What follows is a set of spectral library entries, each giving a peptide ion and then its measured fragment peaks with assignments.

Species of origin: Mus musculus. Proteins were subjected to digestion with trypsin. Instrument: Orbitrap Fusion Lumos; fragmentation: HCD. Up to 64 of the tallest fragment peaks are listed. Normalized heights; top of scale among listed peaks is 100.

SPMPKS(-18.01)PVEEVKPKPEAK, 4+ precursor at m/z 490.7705
157.097 21 a2
167.082 8 b2-H2O
167.118 6
169.134 7 internal PV-CO
175.119 6
185.092 14 b2
197.128 4 internal PV
198.125 4 internal KS(-18.01)
201.106 12 internal PM-CO
201.124 4 y2-NH3
218.150 24 y2
226.155 100 internal PK
228.170 5 internal VK
229.100 8 internal PM
231.098 4 internal EE-CO
238.155 4
240.135 6
259.093 8 internal EE
262.139 6 b5-H2O++
263.640 4
266.150 26 internal S(-18.01)PV
295.177 13 internal PKS(-18.01)
307.143 5
335.201 7 y6++
357.195 11 internal MPK
358.162 7 internal VEE
436.187 4
444.246 33 y4
448.782 6 y8++
450.926 6 y12+++
455.215 5 internal PVEE
463.303 4
473.934 12 y13+++
482.746 4
504.297 4 y9-H2O++
513.304 4 y9++
523.282 6
524.237 4
526.275 7
541.285 11 b5
548.984 16 y15+++
567.227 7
568.819 10 y10-H2O++
572.344 4 y5
577.825 24 y10++
592.661 5 y16+++
601.823 4
625.343 6
627.359 10 y11++
651.380 6 y6-H2O
669.394 45 y6
675.886 18 y12++
678.255 5
696.269 8
710.397 17 y13++
714.393 4
749.381 4
797.486 9 y7
822.972 4 y15++
848.445 4
896.553 4 y8
1008.539 4
1025.591 4 y9
1154.636 8 y10
Match confidence: high

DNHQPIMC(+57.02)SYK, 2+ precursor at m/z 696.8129
129.102 65 y1-H2O
130.086 10 y1-NH3
131.081 33
136.075 14 imm(Y)
141.102 11
147.112 21 y1
155.092 8
159.076 20
169.097 12
175.119 16
193.108 14
216.097 25
226.118 8
240.134 7
244.093 6
266.124 20
269.107 13
287.171 7
310.175 10 y2
349.126 20 b3-H2O
350.111 16 b3-NH3
366.123 19
367.136 47 b3
384.128 7
384.164 13
397.209 11 y3
467.199 7 a4
478.169 11 b4-NH3
495.195 36 b4
501.268 10
519.747 10
557.241 18 y4
568.736 18
582.273 9 y9++
647.812 7
684.335 7
685.334 7
688.286 35 y5
716.400 13
762.861 6
763.361 8
814.381 8
829.401 11
835.381 7
845.450 11
846.448 12
847.451 14
870.394 12
878.392 10
886.399 9
886.901 25
898.417 100 y7
911.443 8
941.441 11
964.944 10
982.498 7
983.511 16
984.509 16
1008.489 62
1009.481 65
1026.468 7 y8
1038.483 15
1039.470 10
1137.472 7
Match confidence: high

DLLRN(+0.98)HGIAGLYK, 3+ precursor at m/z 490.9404
129.066 7 internal AG
129.102 88 y1-H2O
130.086 46 y1-NH3
136.075 70 imm(Y)
143.118 12 internal GI-CO
147.113 56 y1
166.062 6
169.134 11
171.112 6 internal GI
175.119 22
178.241 7
185.165 8
197.127 10
199.107 7
201.123 62 a2
213.087 10
225.097 7
226.119 9
229.118 18 b2
240.134 7
242.150 16 internal GIA
244.166 9
258.146 7
260.198 8
292.163 7 y2-H2O
310.176 27 y2
331.238 11
346.697 10
358.170 9
361.702 42
366.693 10 b6-H2O++
375.698 53 b6++
381.203 16
390.218 7
393.176 10
395.208 9 b7-H2O++
404.210 100 b7++
424.219 8
429.743 22 y8++
437.752 9
442.269 12
446.755 41
460.277 13
460.753 20 b8++
480.279 15 y4
484.936 23 precursor-H2O+++
494.278 10
496.271 17 b9++
515.777 13 b10-H2O++
524.782 72 b10++
551.320 36 y5
559.345 16
567.326 16
581.328 13 b11++
613.331 35 b5
621.851 16 y11++
663.335 10
664.405 13 y6
721.425 32 y7
782.370 17
807.410 31 b7
858.491 8 y8
1048.555 13 b10
1161.637 8 b11
Match confidence: very high